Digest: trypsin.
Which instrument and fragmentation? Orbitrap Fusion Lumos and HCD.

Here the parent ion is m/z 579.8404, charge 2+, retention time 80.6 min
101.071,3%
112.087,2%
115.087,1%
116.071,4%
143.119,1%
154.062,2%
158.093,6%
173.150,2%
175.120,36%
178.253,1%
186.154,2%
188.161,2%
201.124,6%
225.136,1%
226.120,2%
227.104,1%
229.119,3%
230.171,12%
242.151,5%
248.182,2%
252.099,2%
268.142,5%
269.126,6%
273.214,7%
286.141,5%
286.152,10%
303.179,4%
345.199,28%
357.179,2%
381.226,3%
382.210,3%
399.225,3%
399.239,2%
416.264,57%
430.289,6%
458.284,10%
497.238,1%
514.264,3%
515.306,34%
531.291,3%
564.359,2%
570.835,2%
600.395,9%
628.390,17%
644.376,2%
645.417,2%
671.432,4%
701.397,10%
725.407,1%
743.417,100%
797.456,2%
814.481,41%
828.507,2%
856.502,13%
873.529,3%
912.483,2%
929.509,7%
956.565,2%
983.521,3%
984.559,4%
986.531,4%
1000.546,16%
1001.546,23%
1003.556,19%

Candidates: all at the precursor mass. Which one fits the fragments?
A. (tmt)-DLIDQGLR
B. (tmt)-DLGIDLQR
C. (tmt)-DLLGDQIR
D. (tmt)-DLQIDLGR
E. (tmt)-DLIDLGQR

B fits best. b and y ions matched to peaks: 6 for A, 14 for B, 10 for C, 6 for D and 8 for E.

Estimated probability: 0.99
Fragment annotation: 743.417 b5, 416.264 y3, 814.481 y7, 175.120 y1, 515.306 b3, 345.199 b1, 628.390 b4, 856.502 b6, 230.171 tag ion, 458.284 b2, 701.397 y6, 286.152 y2-NH3, 600.395 a4, 430.289 a2, 201.124 internal ID-CO, 158.093 y1-NH3, 242.151 internal LQ, 286.141 internal GID, 303.179 y2, 984.559 b7, 229.119 internal ID, 531.291 y4, 514.264 y4-NH3, 399.225 internal LGID, 101.071 immonium Q, 570.835 parent-H2O^2, 828.507 a6, 399.239 y3-NH3, 112.087 immonium R-NH3, 956.565 a7, 357.179 internal DLQ, 644.376 y5, 797.456 y7-NH3, 725.407 b5-H2O